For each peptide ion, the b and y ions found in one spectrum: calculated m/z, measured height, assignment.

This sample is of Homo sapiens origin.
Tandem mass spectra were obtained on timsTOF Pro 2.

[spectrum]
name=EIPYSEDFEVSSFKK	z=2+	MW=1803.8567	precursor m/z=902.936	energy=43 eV
# Product m/z | intensity | Annotation
275.208 | 84 | y2
590.282 | 89 | b5
695.409 | 25 | y6
824.451 | 100 | y7
1086.547 | 48 | y9
1302.621 | 44 | y11

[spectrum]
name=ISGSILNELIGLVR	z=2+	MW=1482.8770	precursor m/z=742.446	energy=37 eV
# Product m/z | intensity | Annotation
258.145 | 36 | b3
345.177 | 65 | b4
444.293 | 37 | y4
458.261 | 71 | b5
557.377 | 100 | y5
571.345 | 6 | b6
670.461 | 69 | y6
685.388 | 27 | b7
799.504 | 71 | y7
814.430 | 32 | b8
913.547 | 58 | y8
1026.631 | 16 | y9
1040.599 | 12 | b10
1139.715 | 25 | y10
1283.768 | 23 | y12
1370.800 | 24 | y13

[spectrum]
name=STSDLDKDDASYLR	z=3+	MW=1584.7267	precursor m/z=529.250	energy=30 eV
# Product m/z | intensity | Annotation
391.146 | 41 | b4
484.246 | 68 | y8(2+)
538.298 | 38 | y4
598.301 | 63 | y10(2+)
609.336 | 42 | y5
655.815 | 43 | y11(2+)
699.331 | 100 | y12(2+)
724.362 | 36 | y6
749.855 | 50 | y13(2+)
839.389 | 60 | y7
967.484 | 42 | y8

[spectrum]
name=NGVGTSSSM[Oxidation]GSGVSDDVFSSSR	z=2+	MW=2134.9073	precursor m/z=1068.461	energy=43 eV
# Product m/z | intensity | Annotation
436.215 | 100 | y4
516.241 | 65 | b6
583.283 | 98 | y5
603.273 | 63 | b7
837.341 | 5 | b9
894.362 | 17 | b10
981.394 | 60 | b11
1038.416 | 20 | b12
1299.581 | 47 | y13
1446.617 | 71 | y14
1454.570 | 22 | b16

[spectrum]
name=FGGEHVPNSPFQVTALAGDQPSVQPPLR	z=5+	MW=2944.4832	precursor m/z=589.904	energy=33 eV
# Product m/z | intensity | Annotation
288.203 | 24 | y2
447.264 | 65 | y8(2+)
463.212 | 51 | b9(2+)
482.309 | 100 | y4
511.738 | 63 | b10(2+)
528.220 | 31 | b5
585.272 | 38 | b11(2+)
610.367 | 67 | y5
627.289 | 41 | b6
649.302 | 55 | b12(2+)
698.836 | 47 | b13(2+)
709.436 | 17 | y6
724.341 | 13 | b7
784.878 | 44 | b15(2+)
796.468 | 47 | y7
838.384 | 26 | b8
893.520 | 50 | y8
925.416 | 43 | b9
1021.579 | 23 | y9
1136.606 | 28 | y10
1169.537 | 26 | b11
1193.627 | 21 | y11

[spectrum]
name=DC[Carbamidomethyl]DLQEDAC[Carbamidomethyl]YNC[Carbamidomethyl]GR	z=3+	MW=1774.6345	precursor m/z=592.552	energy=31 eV
# Product m/z | intensity | Annotation
335.142 | 17 | y5(2+)
391.092 | 29 | b3
392.171 | 28 | y3
415.158 | 17 | y6(2+)
450.676 | 12 | y7(2+)
504.176 | 19 | b4
506.214 | 37 | y4
632.234 | 26 | b5
669.277 | 100 | y5
761.277 | 13 | b6
829.308 | 41 | y6
876.304 | 13 | b7
900.345 | 15 | y7
947.341 | 14 | b8
1015.372 | 9 | y8
1107.372 | 6 | b9
1144.415 | 10 | y9

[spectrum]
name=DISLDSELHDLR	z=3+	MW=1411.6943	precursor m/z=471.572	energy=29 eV
# Product m/z | intensity | Annotation
229.118 | 54 | b2
288.203 | 60 | y2
316.150 | 48 | b3
403.230 | 32 | y3
435.227 | 46 | y7(2+)
492.741 | 65 | y8(2+)
540.289 | 38 | y4
549.283 | 55 | y9(2+)
592.799 | 81 | y10(2+)
653.373 | 100 | y5
782.416 | 88 | y6
869.448 | 92 | y7
984.474 | 85 | y8

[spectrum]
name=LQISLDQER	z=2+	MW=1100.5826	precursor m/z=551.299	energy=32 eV
# Product m/z | intensity | Annotation
242.150 | 39 | b2
304.162 | 32 | y2
355.234 | 39 | b3
432.220 | 69 | y3
547.247 | 24 | y4
660.331 | 60 | y5
747.363 | 100 | y6
860.447 | 92 | y7
988.506 | 24 | y8

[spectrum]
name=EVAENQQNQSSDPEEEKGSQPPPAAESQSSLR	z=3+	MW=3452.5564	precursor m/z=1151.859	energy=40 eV
# Product m/z | intensity | Annotation
375.235 | 70 | y3
429.198 | 61 | b4
620.320 | 98 | y12(2+)
799.358 | 94 | b7
820.424 | 91 | y16(2+)
1041.460 | 89 | b9
1045.527 | 83 | y10
1062.514 | 82 | y20(2+)
1107.973 | 100 | b20(2+)
1156.499 | 28 | b21(2+)
1207.059 | 93 | y23(2+)
1239.633 | 84 | y12
1328.110 | 59 | y25(2+)
1392.139 | 64 | y26(2+)
1511.745 | 44 | y15

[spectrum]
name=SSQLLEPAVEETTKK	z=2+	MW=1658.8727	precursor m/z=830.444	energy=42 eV
# Product m/z | intensity | Annotation
303.130 | 34 | b3
416.214 | 68 | b4
477.303 | 23 | y4
529.298 | 25 | b5
606.346 | 12 | y5
658.341 | 33 | b6
735.388 | 57 | y6
755.393 | 30 | b7
834.457 | 16 | y7
905.494 | 58 | y8
1002.547 | 100 | y9
1131.589 | 27 | y10
1244.673 | 24 | y11
1357.757 | 16 | y12

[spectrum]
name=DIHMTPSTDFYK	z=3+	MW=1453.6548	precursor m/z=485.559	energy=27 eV
# Product m/z | intensity | Annotation
310.176 | 59 | y2
348.163 | 34 | b6(2+)
366.177 | 5 | b3
457.245 | 31 | y3
497.218 | 46 | b4
572.271 | 33 | y4
573.250 | 100 | b10(2+)
598.265 | 21 | b5
673.319 | 39 | y5
695.318 | 39 | b6
760.351 | 87 | y6
782.350 | 51 | b7
857.404 | 36 | y7

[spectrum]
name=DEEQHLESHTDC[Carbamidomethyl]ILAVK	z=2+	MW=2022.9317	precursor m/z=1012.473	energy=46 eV
# Product m/z | intensity | Annotation
317.218 | 65 | y3
502.178 | 70 | b4
639.237 | 100 | b5
752.321 | 64 | b6
818.444 | 66 | y7
881.364 | 81 | b7
1056.551 | 81 | y9
1143.583 | 46 | y10
1272.625 | 31 | y11

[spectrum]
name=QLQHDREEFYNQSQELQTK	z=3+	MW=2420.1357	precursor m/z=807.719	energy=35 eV
# Product m/z | intensity | Annotation
370.208 | 44 | b3
376.219 | 50 | y3
481.251 | 80 | y8(2+)
489.303 | 66 | y4
592.278 | 43 | b9(2+)
618.346 | 31 | y5
622.294 | 52 | b5
730.831 | 60 | b11(2+)
746.404 | 74 | y6
794.861 | 100 | b12(2+)
833.436 | 66 | y7
957.945 | 82 | y15(2+)
1023.469 | 75 | b16(2+)
1026.474 | 60 | y16(2+)
1075.538 | 66 | y9
1087.499 | 27 | b17(2+)
1090.504 | 70 | y17(2+)
1147.046 | 36 | y18(2+)
1238.601 | 33 | y10